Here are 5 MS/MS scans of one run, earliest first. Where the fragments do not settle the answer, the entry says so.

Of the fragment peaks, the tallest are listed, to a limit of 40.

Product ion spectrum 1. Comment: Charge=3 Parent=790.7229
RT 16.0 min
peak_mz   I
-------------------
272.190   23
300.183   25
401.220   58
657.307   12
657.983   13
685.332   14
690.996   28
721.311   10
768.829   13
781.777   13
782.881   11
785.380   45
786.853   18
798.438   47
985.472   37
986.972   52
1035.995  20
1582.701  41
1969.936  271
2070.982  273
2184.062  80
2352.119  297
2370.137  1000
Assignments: 401.220 (b(3)); 690.996 (y(18) 3+); 786.853 (b(13) 2+); 798.438 (y(7)); 985.472 (y(17) 2+); 1035.995 (y(18) 2+); 1969.936 (y(17)); 2070.982 (y(18)); 2184.062 (y(19)); 2370.137 (precursor)
Proposed sequence: WLTPEEEKAEEETPAEPEKK
Conf.: low
Competing matches: none found
Precursor neutral mass: 2369.147 Da

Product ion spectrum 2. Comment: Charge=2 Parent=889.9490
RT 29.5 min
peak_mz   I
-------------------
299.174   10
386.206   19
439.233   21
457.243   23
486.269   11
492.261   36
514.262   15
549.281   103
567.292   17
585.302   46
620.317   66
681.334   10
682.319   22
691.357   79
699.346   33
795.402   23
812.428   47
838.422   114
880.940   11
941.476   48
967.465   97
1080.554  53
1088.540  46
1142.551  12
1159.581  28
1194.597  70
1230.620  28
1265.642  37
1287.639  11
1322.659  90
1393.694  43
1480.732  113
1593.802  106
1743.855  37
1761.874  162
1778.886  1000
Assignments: 299.174 (b(3)); 386.206 (b(4)); 439.233 (b(5)-H2O); 457.243 (b(5)); 486.269 (a(6)); 492.261 (y(4)); 514.262 (b(6)); 549.281 (y(5)); 567.292 (b(7)-H2O); 585.302 (b(7)); 620.317 (y(6)); 681.334 (b(8)-H2O); 682.319 (b(8)-NH3); 691.357 (y(7)); 699.346 (b(8)); 795.402 (b(9)-NH3); 812.428 (b(9)); 838.422 (y(8)); 880.940 (precursor-H2O 2+); 941.476 (b(10)); 967.465 (y(9)); 1080.554 (y(10)); 1088.540 (b(11)); 1142.551 (b(12)-NH3); 1159.581 (b(12)); 1194.597 (y(11)); 1230.620 (b(13)); 1265.642 (y(12)); 1287.639 (b(14)); 1322.659 (y(13)); 1393.694 (y(14)); 1480.732 (y(15)); 1593.802 (y(16)); 1778.886 (precursor)
Proposed sequence: GQLSAGANLEFAAGPYGR
Conf.: very high
Competing matches: none found
Chemical formula: C78H119N23O25
Theoretical neutral mass: 1777.8747 Da
Cleavages seen: 13 of 17
Precursor neutral mass: 1777.883 Da

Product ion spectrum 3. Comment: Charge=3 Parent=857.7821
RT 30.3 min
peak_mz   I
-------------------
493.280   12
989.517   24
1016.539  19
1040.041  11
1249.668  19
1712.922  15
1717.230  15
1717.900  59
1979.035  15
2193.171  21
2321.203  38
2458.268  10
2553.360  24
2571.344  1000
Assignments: 493.280 (b(4)); 989.517 (y(18) 2+); 1040.041 (y(19) 2+); 1249.668 (y(11)); 2321.203 (y(21)); 2458.268 (y(22)); 2571.344 (precursor)
Proposed sequence: LHELTPTTVLGC(cam)PGSHNDIIQLR
Conf.: low
Competing matches: none found
Precursor neutral mass: 2570.324 Da

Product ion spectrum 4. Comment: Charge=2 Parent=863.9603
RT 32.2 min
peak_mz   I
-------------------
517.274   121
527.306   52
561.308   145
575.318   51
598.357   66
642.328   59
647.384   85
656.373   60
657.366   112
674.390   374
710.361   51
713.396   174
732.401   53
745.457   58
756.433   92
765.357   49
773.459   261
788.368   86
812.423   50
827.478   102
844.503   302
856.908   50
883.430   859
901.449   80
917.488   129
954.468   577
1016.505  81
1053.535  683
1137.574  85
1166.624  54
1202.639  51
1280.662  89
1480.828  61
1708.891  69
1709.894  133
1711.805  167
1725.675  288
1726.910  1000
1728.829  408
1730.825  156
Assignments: 561.308 (b(5)); 656.373 (b(6)-H2O); 657.366 (b(6)-NH3); 674.390 (b(6)); 756.433 (b(7)-NH3); 773.459 (b(7)); 827.478 (b(8)-NH3); 844.503 (b(8)); 883.430 (y(8)); 954.468 (y(9)); 1053.535 (y(10)); 1166.624 (y(11)); 1280.662 (y(12)); 1726.910 (precursor)
Proposed sequence: VFSLNIVAPQGEEAPR
Conf.: high
Competing matches: none found
Chemical formula: C77H123N21O24
Theoretical neutral mass: 1725.9050 Da
Cleavages seen: 5 of 15
Precursor neutral mass: 1725.906 Da

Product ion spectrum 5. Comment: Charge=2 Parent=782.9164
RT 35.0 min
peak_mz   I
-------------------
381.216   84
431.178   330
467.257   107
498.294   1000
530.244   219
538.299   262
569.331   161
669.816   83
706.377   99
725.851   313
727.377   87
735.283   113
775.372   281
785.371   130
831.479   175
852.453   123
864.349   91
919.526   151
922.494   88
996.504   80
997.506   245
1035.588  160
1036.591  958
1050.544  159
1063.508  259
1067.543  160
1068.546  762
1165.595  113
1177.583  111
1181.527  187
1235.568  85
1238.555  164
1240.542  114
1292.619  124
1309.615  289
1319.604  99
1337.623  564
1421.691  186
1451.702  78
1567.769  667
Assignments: 381.216 (internal PPVS); 431.178 (b(4)); 498.294 (y(5)); 530.244 (b(5)); 538.299 (internal PQQLA); 569.331 (y(6)); 996.504 (b(9)); 1035.588 (y(10)); 1067.543 (b(10))
Proposed sequence: TDVDVPQQLAPPVSV
Conf.: high
Competing matches: none found
Chemical formula: C69H113N17O24
Theoretical neutral mass: 1563.8144 Da
Cleavages seen: 4 of 14
Precursor neutral mass: 1563.818 Da

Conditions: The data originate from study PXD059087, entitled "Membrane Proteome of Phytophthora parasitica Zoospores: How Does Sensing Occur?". The sample analysed here came from Phytophthora nicotianae. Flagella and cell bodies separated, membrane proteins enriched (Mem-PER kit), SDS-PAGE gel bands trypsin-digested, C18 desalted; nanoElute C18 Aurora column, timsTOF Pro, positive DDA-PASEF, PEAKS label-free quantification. Experimental condition: material: zoospore flagella membrane fraction; time: zoospore stage; medium: V8 liquid medium, then 2% water agar for 7 days, zoospores released in water; extract: membrane-enriched (Mem-PER), SDS-PAGE gel band in-gel tryptic digest. The protease here was trypsin. Source instrument: timsTOF Pro.